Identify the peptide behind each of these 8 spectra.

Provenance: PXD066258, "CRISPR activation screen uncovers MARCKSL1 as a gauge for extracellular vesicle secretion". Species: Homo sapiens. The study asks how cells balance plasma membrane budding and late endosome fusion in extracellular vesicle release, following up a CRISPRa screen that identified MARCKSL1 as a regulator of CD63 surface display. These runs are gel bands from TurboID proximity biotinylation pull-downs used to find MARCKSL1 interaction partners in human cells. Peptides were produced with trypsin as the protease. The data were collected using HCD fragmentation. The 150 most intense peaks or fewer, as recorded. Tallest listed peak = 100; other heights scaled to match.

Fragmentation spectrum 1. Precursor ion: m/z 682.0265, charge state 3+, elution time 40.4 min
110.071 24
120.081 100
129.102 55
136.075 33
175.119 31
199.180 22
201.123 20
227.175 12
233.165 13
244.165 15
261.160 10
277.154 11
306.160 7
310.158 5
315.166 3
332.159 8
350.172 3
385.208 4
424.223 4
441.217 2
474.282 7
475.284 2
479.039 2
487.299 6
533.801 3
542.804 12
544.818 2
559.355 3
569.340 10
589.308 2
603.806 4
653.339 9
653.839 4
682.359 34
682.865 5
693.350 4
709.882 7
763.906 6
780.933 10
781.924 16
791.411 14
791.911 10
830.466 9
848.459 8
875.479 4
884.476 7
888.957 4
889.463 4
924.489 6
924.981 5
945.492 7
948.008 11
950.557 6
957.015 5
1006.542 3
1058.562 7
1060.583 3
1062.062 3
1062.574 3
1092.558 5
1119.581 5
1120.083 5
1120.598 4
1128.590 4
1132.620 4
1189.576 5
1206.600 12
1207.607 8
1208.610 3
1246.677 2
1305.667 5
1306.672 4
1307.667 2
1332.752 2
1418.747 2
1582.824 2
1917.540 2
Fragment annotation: 175.119 y1 +R, 474.282 y3 +WI, 589.308 y4 +D, 945.492 y7 +NKN, 1092.558 y8 +F, 1206.600 y9 +N, 603.806 y9++, 1305.667 y10 +V, 653.339 y10++, 1418.747 y11 +L, 709.882 y11++, 791.411 y12++ +Y, 350.172 b3 +TTF, 1189.576 y9-NH3, 332.159 b3-H2O, 233.165 internal FL-CO, 261.160 internal FL, 277.154 internal LY, 424.223 internal FLY, 120.081 Imm-F, 136.075 Imm-Y, 475.284 y3 M+1, 653.839 y10++ M+1, 791.911 y12++ M+1, 1207.607 y9 M+1, 1208.610 y9 M+2, 1306.672 y10 M+1, 1307.667 y10 M+2
Peptide call: TTFLYLVNFNKNDWIR
Estimated confidence: high
Alternative assignments: nothing close
Modified residues: none; Molecular formula: C97H142N24O25; Error: -0.1 ppm; Cleavages seen: 10 of 15; Protein match: Cell surface hyaluronidase CEMIP2 (CEMIP2, Q9UHN6); Residues: 1055-1070; Residues the ladder does not order: T1-F3, N10-N12, W14-I15

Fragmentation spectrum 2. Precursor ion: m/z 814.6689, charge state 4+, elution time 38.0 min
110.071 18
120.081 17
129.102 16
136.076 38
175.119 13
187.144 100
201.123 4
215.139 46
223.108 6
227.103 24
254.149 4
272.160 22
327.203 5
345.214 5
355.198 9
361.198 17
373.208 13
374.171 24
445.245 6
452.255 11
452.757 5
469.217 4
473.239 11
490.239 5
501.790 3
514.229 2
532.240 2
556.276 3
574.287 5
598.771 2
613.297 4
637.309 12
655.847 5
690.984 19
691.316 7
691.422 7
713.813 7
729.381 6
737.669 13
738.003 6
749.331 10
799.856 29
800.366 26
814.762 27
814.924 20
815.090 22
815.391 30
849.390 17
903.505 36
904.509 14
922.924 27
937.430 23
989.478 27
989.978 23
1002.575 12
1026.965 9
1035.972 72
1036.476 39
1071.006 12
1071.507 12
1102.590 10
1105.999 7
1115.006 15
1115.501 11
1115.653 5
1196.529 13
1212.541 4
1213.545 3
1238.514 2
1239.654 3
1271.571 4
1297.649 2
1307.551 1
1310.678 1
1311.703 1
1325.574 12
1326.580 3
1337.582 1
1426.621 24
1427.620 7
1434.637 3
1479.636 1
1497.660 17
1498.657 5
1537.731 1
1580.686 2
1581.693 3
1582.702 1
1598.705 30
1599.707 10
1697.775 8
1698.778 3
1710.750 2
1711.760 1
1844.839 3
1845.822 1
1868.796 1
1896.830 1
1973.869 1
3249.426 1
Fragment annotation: 175.119 y1 +R, 691.422 y5, 903.505 y7 +PD, 452.255 y7++, 1002.575 y8 +V, 501.790 y8++, 1115.653 y9 +I, 1102.590 b9, 1239.654 b10 +H, 1310.678 b11 +A, 655.847 b11++, 729.381 b12++ +F, 989.478 b16++, 1071.006 b17++ +Y, 1311.703 y21-H2O++, 469.217 b4-H2O, 110.071 Imm-H, 120.081 Imm-F, 136.076 Imm-Y, 452.757 y7++ M+1, 904.509 y7 M+1, 989.978 b16++ M+1, 1071.507 b17++ M+1
Peptide call: SERNEFLLLHAFYENNYIVPDKQIFR
Estimated confidence: fairly high
Alternative assignments: nothing close
Modified residues: none; Molecular formula: C151H223N39O42; Error: -1.5 ppm; Cleavages seen: 10 of 25; Protein match: DNA polymerase alpha catalytic subunit (POLA1, P09884); Residues: 785-810; Residues the ladder does not order: S1-L9, Y13-N16, P20-D21, K22-F25

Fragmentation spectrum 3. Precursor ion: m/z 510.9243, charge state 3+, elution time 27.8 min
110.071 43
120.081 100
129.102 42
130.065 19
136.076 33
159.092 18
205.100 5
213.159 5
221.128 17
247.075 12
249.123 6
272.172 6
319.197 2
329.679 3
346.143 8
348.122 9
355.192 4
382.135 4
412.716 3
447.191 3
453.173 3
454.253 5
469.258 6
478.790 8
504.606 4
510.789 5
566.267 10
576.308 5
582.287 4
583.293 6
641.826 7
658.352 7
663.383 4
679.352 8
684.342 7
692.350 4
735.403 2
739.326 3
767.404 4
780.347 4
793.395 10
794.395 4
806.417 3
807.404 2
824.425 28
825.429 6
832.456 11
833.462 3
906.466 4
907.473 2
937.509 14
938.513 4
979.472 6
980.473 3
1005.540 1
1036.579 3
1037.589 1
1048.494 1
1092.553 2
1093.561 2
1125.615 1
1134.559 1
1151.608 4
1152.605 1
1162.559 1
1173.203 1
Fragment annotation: 582.287 y5, 767.404 y7 +GK, 824.425 y8 +G, 412.716 y8++, 937.509 y9 +I, 469.258 y9++, 1036.579 y10 +V, 1151.608 y11 +D, 576.308 y11++, 641.826 y12++ +M, 692.350 y13++ +T, 249.123 b2 +FT, 129.102 y1-H2O, 806.417 y8-H2O, 807.404 y8-NH3, 221.128 a2, 213.159 internal VI, 247.075 internal MD, 346.143 internal MDV, 348.122 internal TMD, 447.191 internal TMDV, 120.081 Imm-F, 136.076 Imm-Y, 825.429 y8 M+1, 938.513 y9 M+1, 1037.589 y10 M+1, 1152.605 y11 M+1
Peptide call: FTMDVIGGKYNSAK
Estimated confidence: high
Alternative assignments: nothing close
Modified residues: none; Molecular formula: C68H107N17O21S; Error: -2.4 ppm; Cleavages seen: 8 of 13; Protein match: Tyrosine-protein phosphatase non-receptor type 23 (PTPN23, Q9H3S7); Residues: 300-313; Residues the ladder does not order: G8-K9, Y10-K14

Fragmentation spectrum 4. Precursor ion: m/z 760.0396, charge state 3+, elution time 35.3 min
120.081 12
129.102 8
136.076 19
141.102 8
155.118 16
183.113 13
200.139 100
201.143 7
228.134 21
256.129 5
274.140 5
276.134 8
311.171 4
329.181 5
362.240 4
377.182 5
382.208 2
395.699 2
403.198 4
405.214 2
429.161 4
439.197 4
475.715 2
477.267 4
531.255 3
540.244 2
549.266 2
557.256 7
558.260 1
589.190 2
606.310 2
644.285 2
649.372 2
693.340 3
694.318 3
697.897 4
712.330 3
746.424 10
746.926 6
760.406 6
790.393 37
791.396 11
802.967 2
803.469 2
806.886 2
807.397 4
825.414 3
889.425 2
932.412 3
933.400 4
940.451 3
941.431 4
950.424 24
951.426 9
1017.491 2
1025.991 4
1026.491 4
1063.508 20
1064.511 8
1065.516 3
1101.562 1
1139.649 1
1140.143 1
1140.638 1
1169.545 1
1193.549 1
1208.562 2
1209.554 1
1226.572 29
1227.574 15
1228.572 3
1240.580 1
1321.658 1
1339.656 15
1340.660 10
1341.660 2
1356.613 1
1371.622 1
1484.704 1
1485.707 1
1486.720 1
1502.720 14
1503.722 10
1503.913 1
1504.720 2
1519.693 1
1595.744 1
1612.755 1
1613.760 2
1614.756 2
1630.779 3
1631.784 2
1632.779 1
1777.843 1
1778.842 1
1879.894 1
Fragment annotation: 362.240 y3 +KSK, 477.267 y4 +D, 606.310 y5 +E, 693.340 y6 +S, 790.393 y7 +P, 395.699 y7++, 950.424 y8 +C[+57.0215], 475.715 y8++, 1063.508 y9 +L, 1226.572 y10 +Y, 1339.656 y11 +L, 1502.720 y12 +Y, 1630.779 y13 +Q, 1777.843 y14 +F, 889.425 y14++, 1025.991 y17++ +TAT, 228.134 b2 +NI, 329.181 b3 +T, 129.102 y1-H2O, 932.412 y8-H2O, 933.400 y8-NH3, 1208.562 y10-H2O, 1484.704 y12-H2O, 1612.755 y13-H2O, 1613.760 y13-NH3, 806.886 y13-H2O++, 311.171 b3-H2O, 382.208 b4-H2O, 200.139 a2, 256.129 internal TAT-H2O, 274.140 internal TAT, 276.134 internal FQ, 377.182 internal TFQ, 405.214 internal QYL, 429.161 internal PSED, 439.197 internal FQY, 540.244 internal TFQY, 557.256 internal PSEDK, 644.285 internal PSEDKS, 120.081 Imm-F, 136.076 Imm-Y, 201.143 a2 M+1, 558.260 internal PSEDK M+1, 791.396 y7 M+1, 951.426 y8 M+1, 1026.491 y17++ M+1, 1064.511 y9 M+1, 1065.516 y9 M+2, 1227.574 y10 M+1, 1228.572 y10 M+2, 1340.660 y11 M+1, 1341.660 y11 M+2, 1485.707 y12-H2O M+1, 1486.720 y12-H2O M+2, 1503.722 y12 M+1, 1504.720 y12 M+2, 1614.756 y13-NH3 M+1, 1631.784 y13 M+1, 1632.779 y13 M+2, 1778.842 y14 M+1
Peptide call: NITATFQYLYLC[+57.0215]PSEDKSK
Estimated confidence: high
Alternative assignments: nothing close
Modified residues: carbamidomethylation on C12; Molecular formula: C102H156N24O33S; Error: -0.8 ppm; Cleavages seen: 14 of 18; Protein match: SR-related and CTD-associated factor 4 (SCAF4, O95104); Residues: 91-109; Residues the ladder does not order: N1-I2, A4-T5, K17-K19

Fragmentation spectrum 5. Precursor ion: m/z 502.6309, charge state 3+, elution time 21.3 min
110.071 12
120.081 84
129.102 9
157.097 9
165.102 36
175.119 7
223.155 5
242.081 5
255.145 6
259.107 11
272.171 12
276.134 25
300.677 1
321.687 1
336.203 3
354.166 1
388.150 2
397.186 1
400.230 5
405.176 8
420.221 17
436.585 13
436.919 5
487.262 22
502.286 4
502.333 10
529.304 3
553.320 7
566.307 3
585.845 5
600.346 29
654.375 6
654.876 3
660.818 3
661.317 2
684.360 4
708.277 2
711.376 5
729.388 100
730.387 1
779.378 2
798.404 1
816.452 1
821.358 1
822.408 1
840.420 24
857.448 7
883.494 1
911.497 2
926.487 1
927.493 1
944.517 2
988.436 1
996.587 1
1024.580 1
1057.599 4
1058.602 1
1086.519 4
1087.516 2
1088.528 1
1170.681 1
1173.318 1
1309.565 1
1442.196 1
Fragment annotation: 816.452 y7, 944.517 y8 +Q, 1057.599 y9 +I, 529.304 y9++, 1170.681 y10 +I, 585.845 y10++, 654.375 y11++ +H, 436.585 y11+++, 336.203 b3 +VVH, 129.102 y1-H2O, 110.071 Imm-H, 436.919 y11+++ M+1, 654.876 y11++ M+1, 1058.602 y9 M+1
Peptide call: VVHIIQSREPSLK
Estimated confidence: fairly high
Alternative assignments: nothing close
Modified residues: none; Molecular formula: C67H116N20O19; Error: -1.1 ppm; Cleavages seen: 5 of 12; Protein match: Bromodomain-containing protein 4 (BRD4, O60885); Residues: 633-645; Residues the ladder does not order: S7-K13

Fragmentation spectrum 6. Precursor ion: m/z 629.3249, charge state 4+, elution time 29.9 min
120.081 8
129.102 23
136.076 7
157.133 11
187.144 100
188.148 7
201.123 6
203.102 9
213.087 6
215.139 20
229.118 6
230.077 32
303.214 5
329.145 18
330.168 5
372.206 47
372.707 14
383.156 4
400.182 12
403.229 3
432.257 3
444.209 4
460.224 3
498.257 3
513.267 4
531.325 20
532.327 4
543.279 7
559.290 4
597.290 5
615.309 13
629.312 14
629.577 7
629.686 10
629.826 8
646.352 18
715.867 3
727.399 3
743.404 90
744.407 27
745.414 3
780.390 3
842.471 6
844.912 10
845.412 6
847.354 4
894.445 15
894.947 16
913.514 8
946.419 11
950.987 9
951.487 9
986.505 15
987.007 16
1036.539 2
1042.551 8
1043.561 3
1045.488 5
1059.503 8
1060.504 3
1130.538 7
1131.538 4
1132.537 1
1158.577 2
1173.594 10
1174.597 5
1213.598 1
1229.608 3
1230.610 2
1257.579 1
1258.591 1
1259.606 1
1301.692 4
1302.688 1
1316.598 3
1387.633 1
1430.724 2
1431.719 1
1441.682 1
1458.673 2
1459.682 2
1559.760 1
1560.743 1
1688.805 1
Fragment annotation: 303.214 y2 +RK, 432.257 y3 +E, 531.325 y4 +V, 646.352 y5 +D, 743.404 y6 +P, 372.206 y6++, 842.471 y7 +V, 913.514 y8 +A, 1042.551 y9 +E, 1173.594 y10 +M, 1301.692 y11 +K, 1430.724 y12 +E, 715.867 y12++, 1559.760 y13 +E, 780.390 y13++, 1688.805 y14 +E, 844.912 y14++, 894.445 y15++ +V, 950.987 y16++ +I, 986.505 y17++ +A, 215.139 b2 +TL, 330.168 b3 +D, 444.209 b4 +N, 543.279 b5 +V, 727.399 b7 +AI, 1213.598 b11, 129.102 y1-H2O, 513.267 y9-NH3++, 597.290 b6-NH3, 187.144 a2, 201.123 internal LD-CO, 213.087 internal PD, 229.118 internal LD, 230.077 internal DN, 329.145 internal DNV, 400.182 internal DNVA, 460.224 internal KMEA, 188.148 a2 M+1, 372.707 y6++ M+1, 532.327 y4 M+1, 744.407 y6 M+1, 745.414 y6 M+2, 845.412 y14++ M+1, 894.947 y15++ M+1, 951.487 y16++ M+1, 987.007 y17++ M+1, 1043.561 y9 M+1, 1174.597 y10 M+1, 1302.688 y11 M+1, 1431.719 y12 M+1
Peptide call: TLDNVAIVEEEKMEAVPDVERK
Estimated confidence: high
Alternative assignments: nothing close
Modified residues: none; Molecular formula: C107H180N28O39S; Error: +0.9 ppm; Cleavages seen: 19 of 21; Protein match: (E3-independent) E2 ubiquitin-conjugating enzyme (UBE2O, Q9C0C9); Residues: 867-888; Residues the ladder does not order: T1-L2, R21-K22

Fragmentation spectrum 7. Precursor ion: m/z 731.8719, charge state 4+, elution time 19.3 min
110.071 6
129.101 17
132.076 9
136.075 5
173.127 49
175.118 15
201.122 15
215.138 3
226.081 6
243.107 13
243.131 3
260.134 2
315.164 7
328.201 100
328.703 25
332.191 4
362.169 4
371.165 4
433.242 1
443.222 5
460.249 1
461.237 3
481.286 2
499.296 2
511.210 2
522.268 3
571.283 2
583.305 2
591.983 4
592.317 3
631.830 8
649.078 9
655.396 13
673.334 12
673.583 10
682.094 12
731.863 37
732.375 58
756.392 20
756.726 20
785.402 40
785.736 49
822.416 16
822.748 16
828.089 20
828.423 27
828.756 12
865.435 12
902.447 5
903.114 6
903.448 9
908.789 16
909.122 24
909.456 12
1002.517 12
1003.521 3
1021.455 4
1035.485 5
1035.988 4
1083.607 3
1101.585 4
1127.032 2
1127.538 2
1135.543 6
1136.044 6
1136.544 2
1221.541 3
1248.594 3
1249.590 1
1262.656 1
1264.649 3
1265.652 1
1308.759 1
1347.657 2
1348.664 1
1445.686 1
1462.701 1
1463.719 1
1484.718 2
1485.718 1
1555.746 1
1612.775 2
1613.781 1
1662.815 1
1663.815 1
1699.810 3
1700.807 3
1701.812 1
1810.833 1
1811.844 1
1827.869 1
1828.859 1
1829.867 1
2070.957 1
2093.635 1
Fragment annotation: 175.118 y1 +R, 655.396 y5, 328.201 y5++, 583.305 y10++, 1262.656 y11 +P, 631.830 y11++, 591.983 y15+++, 756.392 y20+++, 785.402 y21+++ +S, 828.089 y22+++ +Q, 908.789 y24+++ +NQ, 201.122 b2 +SI, 315.164 b3 +N, 443.222 b4 +Q, 571.283 b5 +Q, 1662.815 b15, 1135.543 b21++, 822.416 y14-NH3++, 1127.032 b21-NH3++, 173.127 a2, 215.138 internal EL-CO, 243.107 internal NQ, 243.131 internal EL, 371.165 internal NQQ, 481.286 internal PNLR, 511.210 internal PPNSD, 110.071 Imm-H, 328.703 y5++ M+1, 592.317 y15+++ M+1, 756.726 y20+++ M+1, 785.736 y21+++ M+1, 828.423 y22+++ M+1, 828.756 y22+++ M+2, 909.122 y24+++ M+1, 909.456 y24+++ M+2, 1127.538 b21-NH3++ M+1, 1136.044 b21++ M+1, 1136.544 b21++ M+2, 1663.815 b15 M+1
Peptide call: SINQQSGAHVELQRNPPPNSDPNLRR
Estimated confidence: fairly high
Alternative assignments: nothing close
Modified residues: none; Molecular formula: C121H198N44O41; Error: -6.0 ppm; Cleavages seen: 10 of 25; Protein match: Far upstream element-binding protein 3 (FUBP3, Q96I24); Residues: 379-404; Residues the ladder does not order: S1-I2, G7-E11, L12-N15, P17-D21, P22-R25

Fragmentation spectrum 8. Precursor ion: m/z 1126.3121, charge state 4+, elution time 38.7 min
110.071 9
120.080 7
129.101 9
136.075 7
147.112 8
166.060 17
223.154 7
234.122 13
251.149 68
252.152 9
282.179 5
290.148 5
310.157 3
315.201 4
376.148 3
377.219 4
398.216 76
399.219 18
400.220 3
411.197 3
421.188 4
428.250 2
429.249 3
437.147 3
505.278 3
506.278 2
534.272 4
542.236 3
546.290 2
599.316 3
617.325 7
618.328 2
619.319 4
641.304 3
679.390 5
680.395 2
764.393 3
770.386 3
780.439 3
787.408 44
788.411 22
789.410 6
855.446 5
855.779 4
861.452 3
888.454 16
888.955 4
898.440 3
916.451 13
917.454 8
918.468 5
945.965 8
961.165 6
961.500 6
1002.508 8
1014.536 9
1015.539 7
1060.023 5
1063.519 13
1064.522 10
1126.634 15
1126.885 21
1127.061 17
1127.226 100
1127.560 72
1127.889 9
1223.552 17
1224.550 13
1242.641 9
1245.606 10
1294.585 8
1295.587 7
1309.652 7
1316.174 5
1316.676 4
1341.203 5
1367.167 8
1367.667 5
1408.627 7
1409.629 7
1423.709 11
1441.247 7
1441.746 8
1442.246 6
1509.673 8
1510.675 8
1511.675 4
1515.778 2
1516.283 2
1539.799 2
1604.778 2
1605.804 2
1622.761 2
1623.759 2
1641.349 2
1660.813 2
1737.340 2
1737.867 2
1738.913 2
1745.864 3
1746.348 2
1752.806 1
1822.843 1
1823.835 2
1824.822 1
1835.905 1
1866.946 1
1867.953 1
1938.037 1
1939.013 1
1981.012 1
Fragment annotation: 147.112 y1 +K, 377.219 y3 +MV, 505.278 y4 +Q, 619.319 y5 +N, 787.408 y7 +PA, 916.451 y8 +E, 1063.519 y9 +F, 1223.552 y10 +C[+57.0215], 1294.585 y11 +A, 1408.627 y12 +N, 1509.673 y13 +T, 1622.761 y14 +I, 1822.843 y16 +AE, 251.149 b2 +IH, 398.216 b3 +F, 679.390 b6 +PLA, 780.439 b7 +T, 1014.536 b9 +YA, 129.101 y1-H2O, 770.386 y7-NH3, 223.154 a2, 282.179 internal PLA, 411.197 internal PANQ, 429.249 internal FPLA, 437.147 internal C[+57.0215]FE, 542.236 internal PANQM, 546.290 internal PLATY, 617.325 internal PLATYA, 641.304 internal PANQMV, 110.071 Imm-H, 120.080 Imm-F, 136.075 Imm-Y, 252.152 b2 M+1, 399.219 b3 M+1, 400.220 b3 M+2, 506.278 y4 M+1, 618.328 internal PLATYA M+1, 680.395 b6 M+1, 788.411 y7 M+1, 789.410 y7 M+2, 917.454 y8 M+1, 1015.539 b9 M+1, 1064.522 y9 M+1, 1224.550 y10 M+1, 1295.587 y11 M+1, 1409.629 y12 M+1, 1510.675 y13 M+1, 1511.675 y13 M+2, 1623.759 y14 M+1, 1823.835 y16 M+1
Peptide call: IHFPLATYAPVISAEKAYHEQLTVAEITNAC[+57.0215]FEPANQMVK
Estimated confidence: fairly high
Alternative assignments: nothing close
Modified residues: carbamidomethylation on C31; Molecular formula: C204H313N51O60S2; Error: -5.7 ppm; Cleavages seen: 18 of 39; Protein match: Tubulin alpha-1C chain (TUBA1C, Q9BQE3); Residues: 265-304; Residues the ladder does not order: I1-H2, P4-A6, Y8-A9, P10-V24, A25-E26, P34-A35, M38-V39